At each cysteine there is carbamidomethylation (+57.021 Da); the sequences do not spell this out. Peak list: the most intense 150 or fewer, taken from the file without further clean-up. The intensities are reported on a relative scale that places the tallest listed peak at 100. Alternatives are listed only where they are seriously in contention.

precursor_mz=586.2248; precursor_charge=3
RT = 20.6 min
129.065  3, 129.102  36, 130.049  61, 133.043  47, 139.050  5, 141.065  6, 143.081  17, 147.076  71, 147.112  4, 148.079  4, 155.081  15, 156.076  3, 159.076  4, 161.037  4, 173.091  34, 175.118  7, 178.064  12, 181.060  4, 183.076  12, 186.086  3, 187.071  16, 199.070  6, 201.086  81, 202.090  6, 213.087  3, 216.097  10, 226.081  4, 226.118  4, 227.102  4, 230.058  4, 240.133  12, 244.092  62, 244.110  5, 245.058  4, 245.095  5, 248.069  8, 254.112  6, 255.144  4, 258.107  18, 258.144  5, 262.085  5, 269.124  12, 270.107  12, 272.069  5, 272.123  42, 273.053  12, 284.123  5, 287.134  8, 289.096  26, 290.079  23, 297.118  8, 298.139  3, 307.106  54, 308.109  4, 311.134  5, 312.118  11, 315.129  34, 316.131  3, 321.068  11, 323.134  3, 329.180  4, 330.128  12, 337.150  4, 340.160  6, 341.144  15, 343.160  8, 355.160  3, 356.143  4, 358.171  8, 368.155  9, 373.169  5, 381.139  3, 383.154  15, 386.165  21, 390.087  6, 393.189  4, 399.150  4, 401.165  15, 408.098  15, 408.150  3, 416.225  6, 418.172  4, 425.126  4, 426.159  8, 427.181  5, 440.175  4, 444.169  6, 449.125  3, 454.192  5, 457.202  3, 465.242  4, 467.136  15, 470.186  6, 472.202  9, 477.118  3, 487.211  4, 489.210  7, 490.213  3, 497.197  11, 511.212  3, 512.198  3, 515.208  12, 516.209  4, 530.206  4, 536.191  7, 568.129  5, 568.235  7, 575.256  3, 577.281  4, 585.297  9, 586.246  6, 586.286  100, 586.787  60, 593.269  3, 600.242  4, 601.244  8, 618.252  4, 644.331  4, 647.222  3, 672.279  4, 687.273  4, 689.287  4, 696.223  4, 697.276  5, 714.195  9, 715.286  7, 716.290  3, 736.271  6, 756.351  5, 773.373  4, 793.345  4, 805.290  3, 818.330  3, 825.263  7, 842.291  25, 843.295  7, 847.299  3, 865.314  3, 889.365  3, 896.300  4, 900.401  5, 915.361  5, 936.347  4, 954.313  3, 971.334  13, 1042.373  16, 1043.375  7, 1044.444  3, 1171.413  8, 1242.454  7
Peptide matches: {"GGEAAEAEAEKCSCCQ": "confident, 99%"}
Monoisotopic mass: 1755.6498 Da; Mass error: +1.6 ppm; Share of listed intensity explained: 50%; Bond coverage: 12 of 15; Order not shown by the fragments: G1-E3, C12-S13
Marked peaks: 147.076 is y1 | 307.106 is y2 | 467.136 is y3 | 714.195 is y5 | 842.291 is y6 | 971.334 is y7 | 1042.373 is y8 | 1171.413 is y9 | 1242.454 is y10 | 244.092 is b3 | 315.129 is b4 | 386.165 is b5 | 515.208 is b6 | 715.286 is b8 | 915.361 is b10 | 129.065 is y1-H2O | 130.049 is y1-NH3 | 289.096 is y2-H2O | 290.079 is y2-NH3 | 449.125 is y3-H2O | 825.263 is y6-NH3 | 954.313 is y7-NH3 | 226.081 is b3-H2O | 297.118 is b4-H2O | 368.155 is b5-H2O | 497.197 is b6-H2O | 568.235 is b7-H2O | 697.276 is b8-H2O | 216.097 is a3 | 287.134 is a4 | 358.171 is a5 | 487.211 is a6 | 254.112 is internal-EAA-H2O | 258.107 is internal-GEA | 272.123 is internal-EAA | 312.118 is internal-EAE-H2O | 329.180 is internal-AEK | 330.128 is internal-EAE | 343.160 is internal-AAEA | 390.087 is internal-CSC-H2O | 401.165 is internal-EAAE | 408.098 is internal-CSC | 418.172 is internal-EKC | 489.210 is internal-AEKC | 536.191 is internal-KCSC | 568.129 is internal-CSCC | 133.043 is imm(C(cam)) | 148.079 is y1 13C | 245.095 is b3 13C | 308.109 is y2 13C | 316.131 is b4 13C | 490.213 is internal-AEKC 13C | 516.209 is b6 13C | 716.290 is b8 13C | 843.295 is y6 13C | 1043.375 is y8 13C

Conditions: Source organism: Homo sapiens. Recorded for this sample: clinical group: histologically normal; time: fetal; material: testis; extract: basic reversed-phase peptide fractionation; method: basic reversed-phase fractionation, LTQ Orbitrap Elite; fraction: 17. Peptide fragmentation: HCD.